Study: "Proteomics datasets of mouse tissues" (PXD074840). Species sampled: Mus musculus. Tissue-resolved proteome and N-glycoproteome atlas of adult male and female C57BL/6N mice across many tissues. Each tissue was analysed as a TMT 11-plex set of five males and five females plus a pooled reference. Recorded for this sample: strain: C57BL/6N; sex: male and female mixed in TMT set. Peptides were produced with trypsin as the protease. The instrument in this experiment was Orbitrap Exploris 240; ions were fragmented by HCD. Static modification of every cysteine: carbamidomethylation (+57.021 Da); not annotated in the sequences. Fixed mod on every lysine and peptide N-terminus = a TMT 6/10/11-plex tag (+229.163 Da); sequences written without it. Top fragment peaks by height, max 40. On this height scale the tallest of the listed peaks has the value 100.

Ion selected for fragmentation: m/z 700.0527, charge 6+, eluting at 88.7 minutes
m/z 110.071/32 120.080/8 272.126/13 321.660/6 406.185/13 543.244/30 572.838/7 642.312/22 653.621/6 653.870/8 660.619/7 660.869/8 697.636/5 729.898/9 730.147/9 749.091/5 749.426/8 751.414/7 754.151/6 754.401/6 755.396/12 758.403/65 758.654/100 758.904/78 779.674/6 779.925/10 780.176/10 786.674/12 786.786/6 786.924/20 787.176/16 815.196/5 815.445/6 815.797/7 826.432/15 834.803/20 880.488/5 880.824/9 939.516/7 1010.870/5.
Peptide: NISQKDIEDSIKGELSGHFEDLLLAIVHCAR
Match confidence: 0.90
Modifications: only the fixed ones | Chemical formula: C176[13C]12H307N46[15N]3O56S | Bond coverage: 14 of 30 | Protein match: Annexin A3 (Anxa3, O35639) | Order taken from the database: N1-D6, I7-D9, S10-E14, F19-D21, C29-R31
Fragment assignments: Imm-H at 110.071, y4 at 543.244, y5 at 642.312, b17+++ at 834.803, y7 at 826.432, y4++ at 272.126, y3 at 406.185, y6 at 755.396, b18+++ 13C at 880.824, b14+++ 13C at 749.426, Imm-F at 120.080, b9++ at 751.414, b16+++ at 815.797, b6++ at 572.838, y8 at 939.516, b15+++ at 786.786, y5++ at 321.660, b14+++ at 749.091, b21+++ at 1010.870, b18+++ at 880.488